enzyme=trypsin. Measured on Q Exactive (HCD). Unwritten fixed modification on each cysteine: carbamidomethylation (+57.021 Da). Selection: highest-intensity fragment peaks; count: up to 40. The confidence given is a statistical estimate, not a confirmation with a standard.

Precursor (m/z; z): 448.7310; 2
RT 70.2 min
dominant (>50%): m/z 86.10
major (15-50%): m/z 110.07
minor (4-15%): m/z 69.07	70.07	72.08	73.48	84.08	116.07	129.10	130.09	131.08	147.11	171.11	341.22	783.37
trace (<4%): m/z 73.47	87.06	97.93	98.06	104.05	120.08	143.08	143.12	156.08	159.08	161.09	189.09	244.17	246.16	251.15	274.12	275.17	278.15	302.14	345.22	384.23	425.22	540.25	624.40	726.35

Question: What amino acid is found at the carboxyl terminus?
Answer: Lysine [K].

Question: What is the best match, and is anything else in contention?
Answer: IGSVDFMK
Conf.: very high, 99%

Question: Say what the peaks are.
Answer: 72.08 [imm. V] | 84.08 [imm. K-NH3] | 86.10 [imm. L/I] | 104.05 [imm. M] | 120.08 [imm. F] | 129.10 [y1-H2O] | 130.09 [y1-NH3] | 143.12 [a2] | 147.11 [y1] | 171.11 [b2] | 278.15 [y2] | 302.14 [internal SVD] | 425.22 [y3] | 540.25 [y4] | 726.35 [y6] | 783.37 [y7]

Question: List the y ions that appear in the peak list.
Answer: y1, y2, y3, y4, y6 and y7.

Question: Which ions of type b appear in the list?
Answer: b2.

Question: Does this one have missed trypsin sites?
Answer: None were missed.

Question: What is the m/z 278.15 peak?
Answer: m/z 278.15, ion y2, the last 2 residues (MK), charge 1+.